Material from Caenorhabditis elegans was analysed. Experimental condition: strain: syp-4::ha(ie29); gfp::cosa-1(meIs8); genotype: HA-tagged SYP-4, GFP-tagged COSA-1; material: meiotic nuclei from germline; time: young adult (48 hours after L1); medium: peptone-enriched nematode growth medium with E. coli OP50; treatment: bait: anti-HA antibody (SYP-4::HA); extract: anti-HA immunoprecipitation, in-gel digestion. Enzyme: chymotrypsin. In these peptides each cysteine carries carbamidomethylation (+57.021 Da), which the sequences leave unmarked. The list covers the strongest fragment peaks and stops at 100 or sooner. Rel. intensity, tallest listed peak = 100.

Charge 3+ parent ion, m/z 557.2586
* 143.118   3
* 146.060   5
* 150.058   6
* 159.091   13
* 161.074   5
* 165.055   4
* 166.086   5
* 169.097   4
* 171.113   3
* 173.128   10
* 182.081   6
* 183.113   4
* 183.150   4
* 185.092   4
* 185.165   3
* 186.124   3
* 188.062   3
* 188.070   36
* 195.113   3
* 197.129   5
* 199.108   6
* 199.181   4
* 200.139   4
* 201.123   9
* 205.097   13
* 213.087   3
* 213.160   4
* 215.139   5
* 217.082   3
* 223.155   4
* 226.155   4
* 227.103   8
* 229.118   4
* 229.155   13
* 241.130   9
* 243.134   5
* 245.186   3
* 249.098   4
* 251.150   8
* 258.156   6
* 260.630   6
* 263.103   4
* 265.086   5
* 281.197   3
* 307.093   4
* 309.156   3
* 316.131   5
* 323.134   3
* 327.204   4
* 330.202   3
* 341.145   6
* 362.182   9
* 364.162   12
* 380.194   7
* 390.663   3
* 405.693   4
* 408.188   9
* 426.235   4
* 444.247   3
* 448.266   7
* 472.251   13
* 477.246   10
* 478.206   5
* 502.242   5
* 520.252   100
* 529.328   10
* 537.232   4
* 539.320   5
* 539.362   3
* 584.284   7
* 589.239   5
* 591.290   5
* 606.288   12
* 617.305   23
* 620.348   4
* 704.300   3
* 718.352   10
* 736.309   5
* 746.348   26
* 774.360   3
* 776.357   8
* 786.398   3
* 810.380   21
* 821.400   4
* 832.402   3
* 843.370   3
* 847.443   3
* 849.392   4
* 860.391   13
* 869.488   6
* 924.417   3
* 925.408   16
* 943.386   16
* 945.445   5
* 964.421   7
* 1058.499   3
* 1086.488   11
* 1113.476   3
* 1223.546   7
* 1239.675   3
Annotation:
ion	m/z
y1 +W	205.10
y4 +HLE	584.28
y6 +PE	810.38
y6(2+)	405.69
y7 +N	924.42
b2 +TR	258.16
b4 +FD	520.25
b4(2+)	260.63
b5 +P	617.31
b5(2+)	309.16
b6 +E	746.35
b7 +N	860.39
b9 +PE	1086.49
b10 +H	1223.55
y2-18	316.13
b2-17	241.13
b4-18	502.24
b7-17	843.37
a6	718.35
int. PEN-18	323.13
int. PEN	341.15
int. EHL-18	362.18
int. PEH	364.16
int. EHL	380.19
int. PEHL	477.25
int. NPEH	478.21
int. PEHLE	606.29
int. PENPEH	704.30
W immonium	159.09
Call: TRFDPENPEHLEW
Match confidence: 99%
PTMs: none
Theoretical neutral mass: 1668.7532 Da
Protein's organism: Caenorhabditis elegans
Observed mass: 1668.754 Da